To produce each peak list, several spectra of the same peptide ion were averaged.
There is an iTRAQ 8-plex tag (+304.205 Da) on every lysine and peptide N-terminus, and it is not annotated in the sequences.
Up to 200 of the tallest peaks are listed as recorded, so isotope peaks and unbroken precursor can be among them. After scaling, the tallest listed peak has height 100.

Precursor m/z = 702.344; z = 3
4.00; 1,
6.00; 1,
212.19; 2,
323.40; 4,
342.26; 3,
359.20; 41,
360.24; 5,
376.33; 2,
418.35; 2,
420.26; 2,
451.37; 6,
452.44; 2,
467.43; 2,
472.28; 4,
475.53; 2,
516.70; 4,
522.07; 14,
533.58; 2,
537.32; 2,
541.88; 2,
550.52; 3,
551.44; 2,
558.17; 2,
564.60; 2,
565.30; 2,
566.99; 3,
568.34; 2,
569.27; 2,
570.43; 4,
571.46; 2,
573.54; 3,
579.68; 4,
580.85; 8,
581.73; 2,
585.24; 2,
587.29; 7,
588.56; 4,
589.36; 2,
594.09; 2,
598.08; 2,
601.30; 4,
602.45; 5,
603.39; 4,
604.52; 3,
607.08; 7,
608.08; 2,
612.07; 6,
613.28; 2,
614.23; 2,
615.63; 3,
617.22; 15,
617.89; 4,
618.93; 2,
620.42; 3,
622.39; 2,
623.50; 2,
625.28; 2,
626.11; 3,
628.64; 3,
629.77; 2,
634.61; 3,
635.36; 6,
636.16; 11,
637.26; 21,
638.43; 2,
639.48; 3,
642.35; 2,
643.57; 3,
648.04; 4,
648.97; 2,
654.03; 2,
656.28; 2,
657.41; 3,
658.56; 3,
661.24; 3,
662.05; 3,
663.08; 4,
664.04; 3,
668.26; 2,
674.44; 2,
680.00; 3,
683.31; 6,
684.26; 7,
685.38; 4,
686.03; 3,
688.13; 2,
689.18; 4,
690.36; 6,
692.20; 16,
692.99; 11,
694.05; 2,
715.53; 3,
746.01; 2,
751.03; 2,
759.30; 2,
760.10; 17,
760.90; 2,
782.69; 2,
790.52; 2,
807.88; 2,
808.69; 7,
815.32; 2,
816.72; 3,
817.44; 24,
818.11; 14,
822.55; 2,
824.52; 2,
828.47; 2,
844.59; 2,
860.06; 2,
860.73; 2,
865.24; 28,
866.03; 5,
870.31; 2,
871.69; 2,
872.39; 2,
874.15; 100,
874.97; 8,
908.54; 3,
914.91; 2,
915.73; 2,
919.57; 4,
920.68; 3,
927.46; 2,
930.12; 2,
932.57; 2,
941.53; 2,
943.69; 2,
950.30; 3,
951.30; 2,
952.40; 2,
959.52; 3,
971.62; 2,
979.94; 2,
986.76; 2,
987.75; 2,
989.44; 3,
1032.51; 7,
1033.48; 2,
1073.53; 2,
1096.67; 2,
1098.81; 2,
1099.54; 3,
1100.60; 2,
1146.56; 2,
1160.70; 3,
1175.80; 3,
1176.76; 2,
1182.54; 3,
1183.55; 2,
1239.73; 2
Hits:
  DLQEEINSGDIDIPNE - 90%
PTMs: only the fixed ones; Share of listed intensity explained: 41%; Bonds covered: 9 of 15; Source protein: Large ribosomal subunit protein uL11x (RPL12C, Q9FF52); Location: 151-166; Order taken from the database: L2-E5, D10-I11, P14-E16
Peaks accounted for: y3 (359.20) | y3 iso1 (360.24) | b1 (420.26) | y4 (472.28) | y5 (587.29) | b8++ (617.22) | b9-H2O++ or b9-NH3++ (637.26) | b11++ (760.10) | y7 (815.32) | b12++ (817.44) | b13-H2O++ (865.24) | b13++ (874.15) | b5 (919.57) | b5 iso1 (920.68) | y9 (959.52) | b6 (1032.51) | b6 iso1 (1033.48) | y10 (1073.53) | b7 (1146.56)

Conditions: Taxonomy: Arabidopsis thaliana. Fragmentation = CID. Expect fragment mass errors of up to 0.5 m/z.